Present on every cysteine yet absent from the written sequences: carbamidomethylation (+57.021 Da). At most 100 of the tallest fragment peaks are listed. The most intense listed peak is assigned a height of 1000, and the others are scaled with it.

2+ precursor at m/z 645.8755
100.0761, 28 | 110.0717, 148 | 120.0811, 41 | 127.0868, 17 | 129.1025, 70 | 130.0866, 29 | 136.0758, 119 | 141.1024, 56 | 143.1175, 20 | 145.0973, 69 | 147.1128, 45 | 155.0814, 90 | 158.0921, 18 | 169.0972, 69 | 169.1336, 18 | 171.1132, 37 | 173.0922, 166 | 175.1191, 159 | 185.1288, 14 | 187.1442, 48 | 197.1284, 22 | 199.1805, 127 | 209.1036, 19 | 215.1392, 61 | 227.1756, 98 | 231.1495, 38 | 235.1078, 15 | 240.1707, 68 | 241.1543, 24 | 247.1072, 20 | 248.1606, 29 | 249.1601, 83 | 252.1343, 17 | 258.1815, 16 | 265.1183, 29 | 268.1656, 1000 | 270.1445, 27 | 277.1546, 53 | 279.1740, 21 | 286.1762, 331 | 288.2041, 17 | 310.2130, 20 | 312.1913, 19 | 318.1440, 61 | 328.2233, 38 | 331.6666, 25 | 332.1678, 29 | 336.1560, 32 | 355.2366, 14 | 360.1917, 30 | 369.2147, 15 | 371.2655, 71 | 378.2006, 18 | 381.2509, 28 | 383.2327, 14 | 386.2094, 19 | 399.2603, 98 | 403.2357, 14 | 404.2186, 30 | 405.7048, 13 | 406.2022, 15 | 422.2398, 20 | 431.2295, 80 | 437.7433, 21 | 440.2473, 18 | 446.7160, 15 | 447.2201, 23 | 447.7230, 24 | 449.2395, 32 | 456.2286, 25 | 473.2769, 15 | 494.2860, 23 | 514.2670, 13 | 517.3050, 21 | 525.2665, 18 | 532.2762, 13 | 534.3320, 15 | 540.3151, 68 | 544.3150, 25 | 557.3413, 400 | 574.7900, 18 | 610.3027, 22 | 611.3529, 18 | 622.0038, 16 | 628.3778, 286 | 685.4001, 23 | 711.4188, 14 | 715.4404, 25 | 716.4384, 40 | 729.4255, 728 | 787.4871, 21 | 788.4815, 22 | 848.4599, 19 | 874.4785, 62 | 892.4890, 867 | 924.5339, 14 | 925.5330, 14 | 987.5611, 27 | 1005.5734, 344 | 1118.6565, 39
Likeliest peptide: ATILYTAPTAIR (weak, 50%); ATILYTAPTALR (weak, 50%)
I/L variants: identical fragment masses.
Neutral mass: 1289.736 Da
What each peak is (best match): 136.08 [imm. Y]; 141.10 [int. AP-CO]; 145.10 [a2+]; 155.08 [b2-H2O+]; 158.09 [y1-NH3+]; 169.10 [int. AP]; 173.09 [b2+]; 175.12 [y1+]; 185.13 [int. AI]; 187.14 [int. TI-CO]; 197.13 [int. TI-H2O]; 199.18 [int. IL-CO]; 215.14 [int. TI]; 227.18 [int. IL]; 247.11 [int. YT-H2O]; 249.16 [int. LY-CO]; 252.13 [int. TAP-H2O]; 258.18 [a3+]; 265.12 [int. YT]; 268.17 [b3-H2O+]; 270.14 [int. TAP]; 277.15 [int. LY]; 286.18 [b3+]; 288.20 [y2+]; 310.21 [int. TIL-H2O]; 318.14 [int. YTA-H2O]; 328.22 [int. TIL]; 336.16 [int. YTA]; 360.19 [int. LYT-H2O]; 371.27 [a4+]; 378.20 [int. LYT]; 381.25 [b4-H2O+]; 399.26 [b4+]; 437.74 [y8-H2O++]; 449.24 [int. LYTA]; 494.29 [y9-H2O++]; 540.32 [y5-NH3+]; 544.32 [b5-H2O+]; 557.34 [y5+]; 611.35 [y6-NH3+]; 628.38 [y6+]; 711.42 [y7-H2O+]; 729.43 [y7+]; 874.48 [y8-H2O+]; 892.49 [y8+]; 987.56 [y9-H2O+]; 1005.57 [y9+]; 1118.66 [y10+]

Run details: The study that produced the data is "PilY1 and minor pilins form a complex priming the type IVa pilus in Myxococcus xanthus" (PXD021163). The biological material was derived from Myxococcus xanthus DK 1622. The sample: strain: DK1622 derivative. Digested with trypsin. Data were collected on Q Exactive.